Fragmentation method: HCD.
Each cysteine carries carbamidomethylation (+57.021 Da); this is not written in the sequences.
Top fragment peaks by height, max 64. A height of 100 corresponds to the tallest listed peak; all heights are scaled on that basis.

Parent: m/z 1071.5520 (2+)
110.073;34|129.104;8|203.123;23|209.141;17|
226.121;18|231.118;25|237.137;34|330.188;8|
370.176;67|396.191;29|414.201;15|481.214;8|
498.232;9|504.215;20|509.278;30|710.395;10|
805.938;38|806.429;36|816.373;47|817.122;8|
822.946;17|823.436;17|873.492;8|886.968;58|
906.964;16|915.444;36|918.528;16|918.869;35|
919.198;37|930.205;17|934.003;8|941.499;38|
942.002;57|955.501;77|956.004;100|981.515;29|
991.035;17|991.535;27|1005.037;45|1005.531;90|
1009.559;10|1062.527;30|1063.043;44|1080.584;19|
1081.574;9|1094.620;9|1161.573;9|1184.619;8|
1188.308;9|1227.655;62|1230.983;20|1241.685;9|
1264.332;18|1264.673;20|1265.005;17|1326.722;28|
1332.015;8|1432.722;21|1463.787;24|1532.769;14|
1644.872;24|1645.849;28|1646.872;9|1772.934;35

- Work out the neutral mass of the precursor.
  The neutral mass is 2141.089 Da, from (m/z − 1.00728) × 2.

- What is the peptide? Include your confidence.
  MVVSDFHVFVRDVLQHVD
Confidence: very high
Other contenders: nothing close

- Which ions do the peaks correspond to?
  - immonium H, 110.07
- a2, 203.12
- int(HV-CO), 209.14
- b2, 231.12
- int(HV), 237.14
- b3, 330.19
- y3, 370.18
- y4-NH3, 481.21
- y4, 498.23
- y6, 710.40
- y13^2, 805.94
- b7, 816.37
- b14^2, 822.95
- b15^2, 886.97
- y15^2, 906.96
- b8, 915.44
- b16^2, 955.50
- b16^2+i, 956.00
- y8, 981.52
- b17^2, 1005.04
- b17^2+i, 1005.53
- b9, 1062.53
- precursor-NH3^2, 1063.04
- y9, 1080.58
- b10, 1161.57
- y10, 1227.66
- y11, 1326.72
- b12, 1432.72
- y12, 1463.79
- b14, 1644.87
- b15, 1772.93

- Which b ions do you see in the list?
  b2, b3, b7, b8, b9, b10, b12, b14, b15, b16 and b17.

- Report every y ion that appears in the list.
  y3, y4, y6, y8, y9, y10, y11, y12, y13 and y15.

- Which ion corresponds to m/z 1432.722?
  m/z 1432.722, ion b12, the first 12 residues (MVVSDFHVFVRD), charge 1+.

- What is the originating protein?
  Monoglyceride lipase (MGLL, Q99685), residues 88 to 105.